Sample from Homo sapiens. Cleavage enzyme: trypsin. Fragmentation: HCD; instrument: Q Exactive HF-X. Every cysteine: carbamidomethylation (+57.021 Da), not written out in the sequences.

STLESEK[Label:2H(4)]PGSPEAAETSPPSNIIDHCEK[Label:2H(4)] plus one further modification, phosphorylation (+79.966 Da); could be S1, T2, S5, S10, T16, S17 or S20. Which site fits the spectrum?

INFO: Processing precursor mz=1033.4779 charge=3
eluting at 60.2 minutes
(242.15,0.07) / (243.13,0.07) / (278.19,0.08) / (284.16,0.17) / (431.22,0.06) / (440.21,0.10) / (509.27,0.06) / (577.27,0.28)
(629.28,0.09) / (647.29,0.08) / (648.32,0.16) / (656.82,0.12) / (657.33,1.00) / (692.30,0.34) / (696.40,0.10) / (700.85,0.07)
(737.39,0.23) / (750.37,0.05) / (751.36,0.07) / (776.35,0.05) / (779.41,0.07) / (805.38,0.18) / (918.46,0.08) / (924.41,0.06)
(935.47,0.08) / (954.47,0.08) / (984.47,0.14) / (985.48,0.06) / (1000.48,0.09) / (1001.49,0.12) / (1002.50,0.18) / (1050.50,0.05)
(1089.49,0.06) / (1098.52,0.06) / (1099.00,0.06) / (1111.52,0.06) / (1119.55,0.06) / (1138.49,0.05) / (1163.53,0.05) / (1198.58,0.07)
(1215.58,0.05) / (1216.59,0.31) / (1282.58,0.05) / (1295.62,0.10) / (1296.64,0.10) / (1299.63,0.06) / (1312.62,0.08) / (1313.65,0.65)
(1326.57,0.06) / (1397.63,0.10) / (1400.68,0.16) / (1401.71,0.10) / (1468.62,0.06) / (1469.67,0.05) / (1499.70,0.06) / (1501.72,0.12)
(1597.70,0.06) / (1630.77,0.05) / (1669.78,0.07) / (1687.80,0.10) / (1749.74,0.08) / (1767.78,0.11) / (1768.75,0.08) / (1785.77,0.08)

There is a fit between b6 at 647.29 and b7 at 779.41 and S10, and none between b6 at 647.29 and b7 at 779.41 and S5. For y13^2 at 751.36, b13 at 1397.63 and y13 at 1501.72, S10 gives a match and placement on T16 gives none. Judged by b13 at 1397.63, y12 at 1400.68 and y13 at 1501.72, the fit is to S10 and not to S17. Modification site S10, peptide STLESEK[Label:2H(4)]PGS[Phospho]PEAAETSPPSNIIDHCEK[Label:2H(4)].

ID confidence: very strong, 99%
Identified fragments: int(LE) at 243.13, b3-H2O at 284.16, b4 at 431.22, y3 at 440.21, int(PPSNI) at 509.27, y4 at 577.27, b6-H2O at 629.28, b6 at 647.29, y11-H2O^2 at 648.32, y11^2 at 657.33, y5 at 692.30, y12^2 at 700.85, b15-H3PO4^2 at 750.37, y13^2 at 751.36, b7 at 779.41, y6 at 805.38, y7 at 918.46, b10-H3PO4 at 1002.50, b22-H3PO4^2 at 1098.52, y21-H3PO4^2 at 1111.52, y9 at 1119.55, y10-H2O at 1198.58, y10 at 1216.59, y23-NH3^2 at 1282.58, y11-H2O at 1295.62, y11-NH3 at 1296.64, b13-H3PO4 at 1299.63, y11 at 1313.65, b12 at 1326.57, b13 at 1397.63, y12 at 1400.68, b14 at 1468.62, b15-H3PO4 at 1499.70, y13 at 1501.72, b15 at 1597.70, y14 at 1630.77, b17-H3PO4 at 1687.80, b17-H2O at 1767.78, b17-NH3 at 1768.75, b17 at 1785.77